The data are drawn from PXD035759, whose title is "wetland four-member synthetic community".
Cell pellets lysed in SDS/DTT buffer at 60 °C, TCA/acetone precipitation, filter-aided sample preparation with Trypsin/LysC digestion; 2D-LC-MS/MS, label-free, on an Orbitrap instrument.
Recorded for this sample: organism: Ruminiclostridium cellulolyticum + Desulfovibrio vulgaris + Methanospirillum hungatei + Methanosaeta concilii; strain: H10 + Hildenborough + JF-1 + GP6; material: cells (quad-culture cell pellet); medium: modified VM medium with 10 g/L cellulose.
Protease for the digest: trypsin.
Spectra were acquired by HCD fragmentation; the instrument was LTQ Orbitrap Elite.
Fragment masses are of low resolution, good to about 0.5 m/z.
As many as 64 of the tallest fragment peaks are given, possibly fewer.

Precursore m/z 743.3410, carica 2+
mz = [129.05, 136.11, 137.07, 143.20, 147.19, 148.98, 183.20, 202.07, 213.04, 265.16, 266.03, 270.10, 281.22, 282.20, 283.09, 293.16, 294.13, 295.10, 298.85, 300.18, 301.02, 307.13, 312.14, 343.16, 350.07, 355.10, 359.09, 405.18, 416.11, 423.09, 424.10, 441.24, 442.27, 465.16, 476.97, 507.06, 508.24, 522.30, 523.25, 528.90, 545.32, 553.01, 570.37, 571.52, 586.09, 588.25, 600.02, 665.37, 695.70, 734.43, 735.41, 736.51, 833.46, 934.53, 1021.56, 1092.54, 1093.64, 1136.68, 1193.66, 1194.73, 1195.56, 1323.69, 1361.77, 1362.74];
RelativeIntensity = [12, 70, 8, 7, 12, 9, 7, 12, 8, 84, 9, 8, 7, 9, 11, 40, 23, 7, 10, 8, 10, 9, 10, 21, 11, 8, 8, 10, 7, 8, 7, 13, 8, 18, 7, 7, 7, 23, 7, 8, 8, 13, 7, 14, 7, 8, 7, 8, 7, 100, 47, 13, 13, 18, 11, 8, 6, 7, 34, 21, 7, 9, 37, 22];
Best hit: YEGDSTVPDVEFK (prob. 99%)
PTMs: none
Mass error: +0.2 ppm
Share of listed intensity explained: 32%
Cleavages seen: 7 of 12
Protein match: DUF4179 domain-containing protein (Ccel_2174, B8I483)
Residues: 201-213
Precursor neutral mass: 1484.667 Da
Peak labels: 129.05: y1-H2O | 147.19: y1 | 265.16: a2 | 293.16: b2 | 350.07: b3 | 405.18: y3-H2O | 465.16: b4 | 522.30: y4 | 523.25: y4 M+1 | 833.46: y7 | 934.53: y8 | 1021.56: y9 | 1136.68: y10 | 1193.66: y11 | 1194.73: y11 M+1